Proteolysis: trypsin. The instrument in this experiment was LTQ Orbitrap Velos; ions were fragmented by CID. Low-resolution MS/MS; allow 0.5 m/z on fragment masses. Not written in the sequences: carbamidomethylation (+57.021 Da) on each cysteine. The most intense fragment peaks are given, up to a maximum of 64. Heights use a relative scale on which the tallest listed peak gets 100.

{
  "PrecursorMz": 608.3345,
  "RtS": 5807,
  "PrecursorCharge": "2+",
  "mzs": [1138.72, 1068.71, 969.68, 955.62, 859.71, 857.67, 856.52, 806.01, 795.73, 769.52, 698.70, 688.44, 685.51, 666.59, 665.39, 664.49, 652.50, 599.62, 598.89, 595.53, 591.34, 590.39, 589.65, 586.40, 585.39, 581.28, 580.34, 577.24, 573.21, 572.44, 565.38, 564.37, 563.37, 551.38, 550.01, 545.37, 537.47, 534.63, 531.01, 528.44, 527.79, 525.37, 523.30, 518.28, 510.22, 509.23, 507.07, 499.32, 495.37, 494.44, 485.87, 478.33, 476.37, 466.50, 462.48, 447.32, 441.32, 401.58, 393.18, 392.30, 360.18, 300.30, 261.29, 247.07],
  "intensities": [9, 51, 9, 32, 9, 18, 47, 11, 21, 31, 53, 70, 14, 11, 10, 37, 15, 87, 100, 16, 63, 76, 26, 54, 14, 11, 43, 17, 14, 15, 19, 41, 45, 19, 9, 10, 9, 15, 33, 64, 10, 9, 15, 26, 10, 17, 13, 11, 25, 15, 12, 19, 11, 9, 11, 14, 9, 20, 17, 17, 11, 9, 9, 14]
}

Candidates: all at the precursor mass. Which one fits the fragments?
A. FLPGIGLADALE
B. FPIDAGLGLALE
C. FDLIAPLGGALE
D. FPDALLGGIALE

Chosen: A (FLPGIGLADALE).

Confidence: 95%
Annotation:
  261.29 b_2 or y_2
  447.32 y_4
  518.28 y_5
  528.44 b_5
  585.39 b_6
  598.89 parent-H2O(2+)
  688.44 y_7
  769.52 b_8
  955.62 y_10
  1068.71 y_11